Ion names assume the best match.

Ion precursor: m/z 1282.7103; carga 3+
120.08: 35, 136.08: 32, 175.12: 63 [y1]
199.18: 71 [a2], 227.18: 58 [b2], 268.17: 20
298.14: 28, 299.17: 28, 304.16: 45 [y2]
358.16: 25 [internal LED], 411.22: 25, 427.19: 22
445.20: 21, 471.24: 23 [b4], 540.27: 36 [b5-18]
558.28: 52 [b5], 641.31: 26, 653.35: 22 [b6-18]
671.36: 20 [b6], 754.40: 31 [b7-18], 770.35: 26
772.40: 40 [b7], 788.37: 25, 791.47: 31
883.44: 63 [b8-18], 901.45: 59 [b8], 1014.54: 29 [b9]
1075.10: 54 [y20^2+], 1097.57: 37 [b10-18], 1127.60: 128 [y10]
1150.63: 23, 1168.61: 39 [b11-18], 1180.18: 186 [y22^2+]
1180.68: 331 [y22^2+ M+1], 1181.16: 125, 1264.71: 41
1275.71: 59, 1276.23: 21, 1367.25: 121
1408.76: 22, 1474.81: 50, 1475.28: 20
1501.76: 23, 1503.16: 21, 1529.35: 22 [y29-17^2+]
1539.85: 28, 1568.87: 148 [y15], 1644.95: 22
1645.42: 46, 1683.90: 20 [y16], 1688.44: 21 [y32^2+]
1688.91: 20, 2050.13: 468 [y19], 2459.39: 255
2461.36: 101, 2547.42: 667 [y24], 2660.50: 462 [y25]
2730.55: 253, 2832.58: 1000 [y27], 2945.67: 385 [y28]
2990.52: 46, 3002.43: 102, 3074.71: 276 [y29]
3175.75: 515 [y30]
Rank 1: LLEDSLTEITALSTPIVPIRN[Deamidated]GISALPLVGNLTEER [98%]
Molecular formula: C170H289N43O57
Matched intensity: 76%
Bonds covered: 17 of 35
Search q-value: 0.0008
Protein's organism: Bacillus subtilis

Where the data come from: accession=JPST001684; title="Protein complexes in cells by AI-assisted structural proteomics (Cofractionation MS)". The specimen is from Bacillus subtilis subsp. subtilis str. 168. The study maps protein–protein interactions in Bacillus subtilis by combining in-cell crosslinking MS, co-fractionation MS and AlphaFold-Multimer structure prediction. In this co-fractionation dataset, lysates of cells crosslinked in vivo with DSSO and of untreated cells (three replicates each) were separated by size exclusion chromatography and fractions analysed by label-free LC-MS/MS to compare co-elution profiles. Experimental condition: strain: 168. Enzyme: trypsin. Instrument | Q Exactive.